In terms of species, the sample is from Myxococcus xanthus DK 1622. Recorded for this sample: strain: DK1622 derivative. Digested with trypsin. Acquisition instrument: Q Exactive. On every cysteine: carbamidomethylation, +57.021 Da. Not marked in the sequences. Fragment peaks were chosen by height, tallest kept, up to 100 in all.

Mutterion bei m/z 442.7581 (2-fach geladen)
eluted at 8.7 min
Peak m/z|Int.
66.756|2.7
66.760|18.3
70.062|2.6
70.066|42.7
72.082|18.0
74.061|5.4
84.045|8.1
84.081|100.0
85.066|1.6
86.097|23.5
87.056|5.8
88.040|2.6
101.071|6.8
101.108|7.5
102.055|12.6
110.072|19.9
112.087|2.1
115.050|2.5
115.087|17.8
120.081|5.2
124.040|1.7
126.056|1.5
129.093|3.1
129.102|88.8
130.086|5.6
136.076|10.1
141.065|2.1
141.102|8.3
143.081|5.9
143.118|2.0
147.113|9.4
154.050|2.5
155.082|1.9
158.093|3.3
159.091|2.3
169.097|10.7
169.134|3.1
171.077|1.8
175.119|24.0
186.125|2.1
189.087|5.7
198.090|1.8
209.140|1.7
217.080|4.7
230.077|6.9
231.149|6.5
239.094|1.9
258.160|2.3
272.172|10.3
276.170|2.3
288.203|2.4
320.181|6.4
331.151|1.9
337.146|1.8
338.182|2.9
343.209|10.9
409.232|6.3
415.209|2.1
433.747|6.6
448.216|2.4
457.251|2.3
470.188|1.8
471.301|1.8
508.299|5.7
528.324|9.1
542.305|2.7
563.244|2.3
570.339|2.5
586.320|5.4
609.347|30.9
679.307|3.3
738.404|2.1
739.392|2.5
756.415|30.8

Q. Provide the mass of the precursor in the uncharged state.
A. The expression (m/z − 1.00728) × 2 evaluates to 883.502 Da.

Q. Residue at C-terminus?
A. It is arginine (R).

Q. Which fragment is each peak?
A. 175.119 y(1); 272.172 y(2); 409.232 y(3); 508.299 y(4); 609.347 y(5); 756.415 y(6); 276.170 b(2); 158.093 y(1)-NH3; 738.404 y(6)-H2O; 739.392 y(6)-NH3; 258.160 b(2)-H2O; 101.108 a(1); 338.182 int(TVH); 70.066 P immonium; 72.082 V immonium; 74.061 T immonium; 84.081 K-NH3 immonium; 110.072 H immonium; 112.087 R-NH3 immonium; 120.081 F immonium

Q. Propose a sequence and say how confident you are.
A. KFTVHPR - almost certain

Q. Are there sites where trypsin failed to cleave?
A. The enzyme failed to cut after K1, giving a count of 1.

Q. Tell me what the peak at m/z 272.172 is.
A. The peak at m/z 272.172 is assigned to y(2), which represents the last 2 residues (PR), charge 1+.

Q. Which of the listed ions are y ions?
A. y1, y2, y3, y4, y5 and y6.

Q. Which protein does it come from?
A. Non-ribosomal peptide synthase/polyketide synthase (MXAN_4299, Q1D4E9), residues 902 to 908.